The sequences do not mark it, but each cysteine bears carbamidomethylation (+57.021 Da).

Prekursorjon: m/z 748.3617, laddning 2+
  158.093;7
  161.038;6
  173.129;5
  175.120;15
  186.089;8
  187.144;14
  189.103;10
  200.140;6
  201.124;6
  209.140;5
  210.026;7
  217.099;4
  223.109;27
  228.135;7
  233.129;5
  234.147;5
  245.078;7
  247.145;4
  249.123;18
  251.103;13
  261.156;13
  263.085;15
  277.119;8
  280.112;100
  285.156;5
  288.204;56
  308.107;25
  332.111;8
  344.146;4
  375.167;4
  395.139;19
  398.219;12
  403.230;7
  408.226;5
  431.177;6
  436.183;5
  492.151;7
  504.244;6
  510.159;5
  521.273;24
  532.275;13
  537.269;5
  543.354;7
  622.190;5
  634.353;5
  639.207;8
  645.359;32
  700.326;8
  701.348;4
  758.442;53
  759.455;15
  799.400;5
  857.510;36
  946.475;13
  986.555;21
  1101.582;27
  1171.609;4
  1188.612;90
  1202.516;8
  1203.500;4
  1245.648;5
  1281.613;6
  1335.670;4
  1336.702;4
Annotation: 175.120 -> y1 +R | 288.204 -> y2 +L | 403.230 -> y3 +D | 532.275 -> y4 +E | 645.359 -> y5 +I | 758.442 -> y6 +I | 857.510 -> y7 +V | 986.555 -> y8 +E | 1101.582 -> y9 +D | 1188.612 -> y10 +S | 1335.670 -> y11 +F | 308.107 -> b2 +CF | 395.139 -> b3 +S | 639.207 -> b5 +DE | 158.093 -> y1-NH3 | 492.151 -> b4-H2O | 280.112 -> a2 | 245.078 -> int DE | 332.111 -> int SDE | 344.146 -> int DEV | 431.177 -> int SDEV
Rank 1: CFSDEVIIEDLR
Confidence in the match: confident
Modifications: only the fixed ones | Error: +4.3 ppm | Stretches of unproven order: none

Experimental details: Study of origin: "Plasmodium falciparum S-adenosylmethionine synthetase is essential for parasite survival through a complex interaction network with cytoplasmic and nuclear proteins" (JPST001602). Conditions of this sample: organism: Plasmodium falciparum; strain: NF54; extract: streptavidin pull-down of biotinylated proteins; method: nanoLC-MS/MS Orbitrap Exploris 480 DDA positive mode. Digestion was done with trypsin. Method used for fragmentation: HCD.